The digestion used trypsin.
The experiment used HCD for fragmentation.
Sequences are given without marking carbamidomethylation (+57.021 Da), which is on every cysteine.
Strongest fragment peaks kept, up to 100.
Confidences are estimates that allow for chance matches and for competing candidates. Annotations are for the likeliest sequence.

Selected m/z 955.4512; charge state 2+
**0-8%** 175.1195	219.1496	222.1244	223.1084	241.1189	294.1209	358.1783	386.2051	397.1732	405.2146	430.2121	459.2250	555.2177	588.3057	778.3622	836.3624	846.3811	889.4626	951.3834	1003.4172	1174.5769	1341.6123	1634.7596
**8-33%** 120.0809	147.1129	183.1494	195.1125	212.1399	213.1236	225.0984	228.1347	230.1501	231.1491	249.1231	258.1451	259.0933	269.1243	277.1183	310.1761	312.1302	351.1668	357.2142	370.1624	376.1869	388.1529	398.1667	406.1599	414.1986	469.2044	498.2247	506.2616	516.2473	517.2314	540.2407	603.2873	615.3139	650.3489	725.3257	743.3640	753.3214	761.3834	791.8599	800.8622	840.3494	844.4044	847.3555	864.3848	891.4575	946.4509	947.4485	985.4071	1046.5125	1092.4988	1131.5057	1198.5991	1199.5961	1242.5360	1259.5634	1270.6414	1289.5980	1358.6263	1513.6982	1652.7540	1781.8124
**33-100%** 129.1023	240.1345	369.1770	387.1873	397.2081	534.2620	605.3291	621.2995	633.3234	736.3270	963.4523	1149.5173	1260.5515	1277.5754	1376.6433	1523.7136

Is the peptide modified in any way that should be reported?
None.

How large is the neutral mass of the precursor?
1908.888 Da, found by subtracting 1.00728 from the m/z and multiplying the difference by 2.

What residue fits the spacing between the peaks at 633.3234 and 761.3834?
Gap of 128.0600 observed, consistent with residue mass 128.0586 for glutamine (Q).

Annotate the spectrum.
- F immonium, 120.08
- y1-H2O, 129.10
- y1, 147.11
- int(SH), 225.10
- int(VQ), 228.13
- a2, 230.15
- b2-H2O, 240.13
- b2-NH3, 241.12
- int(EF-CO), 249.12
- b2, 258.15
- int(EE), 259.09
- int(EF), 277.12
- int(SHS-H2O), 294.12
- y2, 310.18
- int(SHS), 312.13
- int(EFV-H2O), 358.18
- b3-H2O, 369.18
- b3-NH3, 370.16
- int(EFV), 376.19
- b3, 387.19
- int(EEF-H2O), 388.15
- y3, 397.21
- int(EEF), 406.16
- int(VQGE), 414.20
- b4-H2O, 516.25
- b4-NH3, 517.23
- y5-H2O, 603.29
- a5, 605.33
- b5-H2O, 615.31
- y5, 621.30
- b5, 633.32
- y6, 736.33
- b6, 761.38
- b14-H2O 2+, 791.86
- b14 2+, 800.86
- y7-H2O, 846.38
- y7-NH3, 847.36
- y7, 864.38
- precursor-H2O 2+, 946.45
- b8, 947.45
- y8, 963.45
- b9, 1046.51
- y9, 1092.50
- y10-H2O, 1131.51
- y10, 1149.52
- b10, 1174.58
- y11-H2O, 1259.56
- y11-NH3, 1260.55
- y11, 1277.58
- b11, 1289.60
- b12-H2O, 1358.63
- b12, 1376.64
- b13, 1513.70
- y13, 1523.71
- y14-H2O, 1634.76
- y14, 1652.75
- y15, 1781.81

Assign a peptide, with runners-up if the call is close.
KEEFVQGEVQDSHSYK
Assignment confidence: 0.99

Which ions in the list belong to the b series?
b2, b3, b5, b6, b8, b9, b10, b11, b12, b13 and b14.

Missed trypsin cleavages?
Yes, 1: after K1.